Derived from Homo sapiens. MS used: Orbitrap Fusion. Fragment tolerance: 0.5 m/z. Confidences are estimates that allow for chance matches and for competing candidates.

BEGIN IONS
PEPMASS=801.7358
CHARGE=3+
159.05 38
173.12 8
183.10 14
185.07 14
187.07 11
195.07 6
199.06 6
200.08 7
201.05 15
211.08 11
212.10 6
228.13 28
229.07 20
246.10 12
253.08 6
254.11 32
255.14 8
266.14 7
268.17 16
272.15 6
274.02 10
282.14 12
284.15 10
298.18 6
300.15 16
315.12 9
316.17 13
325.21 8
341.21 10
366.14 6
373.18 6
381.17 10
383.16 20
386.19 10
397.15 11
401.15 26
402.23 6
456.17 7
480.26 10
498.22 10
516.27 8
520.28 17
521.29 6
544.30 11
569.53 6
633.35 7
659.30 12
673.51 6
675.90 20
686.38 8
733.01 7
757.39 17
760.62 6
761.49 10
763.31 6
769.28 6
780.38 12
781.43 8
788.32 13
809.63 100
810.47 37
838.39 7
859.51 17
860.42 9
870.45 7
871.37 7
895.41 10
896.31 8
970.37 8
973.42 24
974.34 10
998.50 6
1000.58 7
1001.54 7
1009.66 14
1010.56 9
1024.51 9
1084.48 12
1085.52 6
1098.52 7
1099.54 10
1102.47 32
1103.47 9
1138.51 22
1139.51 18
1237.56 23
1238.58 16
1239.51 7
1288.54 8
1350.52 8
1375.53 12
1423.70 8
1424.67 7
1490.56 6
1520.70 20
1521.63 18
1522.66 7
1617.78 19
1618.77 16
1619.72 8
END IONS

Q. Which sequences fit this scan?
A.
1. ASLNPSDTPPSVVNEDFLHDLK(+8.01) | 0.99

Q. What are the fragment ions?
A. 268.17 y2, 383.16 y3, 520.28 y4, 633.35 y5, 780.38 y6, 895.41 y7, 1024.51 y8, 1138.51 y9, 1237.56 y10, 1423.70 y12, 1520.70 y13, 1617.78 y14, 809.63 y14++, 1009.66 y18++, 159.05 b2, 272.15 b3, 386.19 b4, 366.14 y3-NH3, 763.31 y6-NH3, 1000.58 y18-H2O++, 254.11 b3-H2O, 769.28 b8-NH3, 1490.56 b15-H2O, 521.29 y4 iso1, 781.43 y6 iso1, 1139.51 y9 iso1, 1238.58 y10 iso1, 1424.67 y12 iso1, 1521.63 y13 iso1, 1618.77 y14 iso1

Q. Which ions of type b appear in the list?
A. b2, b3 and b4.

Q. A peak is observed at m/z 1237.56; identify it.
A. The peak at m/z 1237.56 is y10: the last 10 residues (VNEDFLHDLK), charge 1+.

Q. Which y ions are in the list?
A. y2, y3, y4, y5, y6, y7, y8, y9, y10, y12, y13, y14 and y18.